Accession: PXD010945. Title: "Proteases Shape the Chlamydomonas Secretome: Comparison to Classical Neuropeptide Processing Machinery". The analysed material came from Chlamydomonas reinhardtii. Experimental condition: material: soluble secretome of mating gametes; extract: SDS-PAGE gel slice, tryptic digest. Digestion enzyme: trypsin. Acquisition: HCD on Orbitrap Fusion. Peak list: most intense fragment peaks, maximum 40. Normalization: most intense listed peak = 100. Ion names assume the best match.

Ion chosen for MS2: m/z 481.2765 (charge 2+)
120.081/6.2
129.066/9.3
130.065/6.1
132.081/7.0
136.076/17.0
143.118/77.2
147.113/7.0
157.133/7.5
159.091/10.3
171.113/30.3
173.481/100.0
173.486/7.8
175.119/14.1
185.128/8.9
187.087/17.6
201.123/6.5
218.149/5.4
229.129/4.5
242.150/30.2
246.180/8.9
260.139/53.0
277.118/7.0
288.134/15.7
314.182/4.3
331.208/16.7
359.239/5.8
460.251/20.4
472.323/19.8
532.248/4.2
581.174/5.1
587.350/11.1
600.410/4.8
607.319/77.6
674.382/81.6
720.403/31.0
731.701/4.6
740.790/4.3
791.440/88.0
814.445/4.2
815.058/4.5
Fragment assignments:
ion	m/z
y1 +R	175.12
y3 +VG	331.21
y4 +E	460.25
y5 +F	607.32
y6 +L	720.40
y7 +A	791.44
b2 +AV	171.11
b3 +A	242.15
y3-NH3	314.18
a2	143.12
AL-CO internal	157.13
AL internal	185.13
FE internal	277.12
immonium F	120.08
Top candidate: AVALFEVGR (near certain, 99%)
Precursor mass error: -0.9 ppm; Backbone bonds with an ion: 6 of 8; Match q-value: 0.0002; Protein's organism: Chlamydomonas reinhardtii; Observed mass: 960.538 Da; Order taken from the database: A1-V2, V7-G8